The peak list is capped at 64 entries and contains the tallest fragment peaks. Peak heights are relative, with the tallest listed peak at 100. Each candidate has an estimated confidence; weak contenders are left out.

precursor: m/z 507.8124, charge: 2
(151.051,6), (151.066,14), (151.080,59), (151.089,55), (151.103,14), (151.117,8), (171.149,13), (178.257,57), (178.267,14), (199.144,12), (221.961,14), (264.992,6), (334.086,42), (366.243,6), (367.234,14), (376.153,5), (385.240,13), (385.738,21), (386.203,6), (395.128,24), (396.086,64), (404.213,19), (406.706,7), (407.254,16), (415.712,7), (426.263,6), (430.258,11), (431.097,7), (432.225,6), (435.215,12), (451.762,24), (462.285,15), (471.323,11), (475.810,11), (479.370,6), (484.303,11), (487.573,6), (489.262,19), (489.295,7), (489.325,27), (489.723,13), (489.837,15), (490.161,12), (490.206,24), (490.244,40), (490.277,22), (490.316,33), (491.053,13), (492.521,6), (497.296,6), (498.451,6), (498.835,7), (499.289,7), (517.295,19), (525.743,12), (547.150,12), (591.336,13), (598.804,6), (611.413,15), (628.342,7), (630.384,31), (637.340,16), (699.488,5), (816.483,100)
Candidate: VVSVILEQK
Certainty: very strong
Calculated mass: 1013.6121 Da | Error: -1.8 ppm | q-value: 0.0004 | Protein: Rabankyrin-5 (ANKFY1, Q9P2R3) | Residues: 558-566 | Organism: Homo sapiens | Neutral mass: 1013.610 Da
Matched peaks: 171.149 (a2), 199.144 (b2), 367.234 (b4-H2O), 385.240 (b4), 386.203 (y3-H2O), 404.213 (y3), 499.289 (y4-H2O), 517.295 (y4), 611.413 (b6), 630.384 (y5), 816.483 (y7)

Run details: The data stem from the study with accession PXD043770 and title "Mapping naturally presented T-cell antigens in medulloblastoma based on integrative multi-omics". The sample derives from Homo sapiens. Protease: none. For these measurements the instrument was Orbitrap Fusion Lumos and fragmentation was done by CID.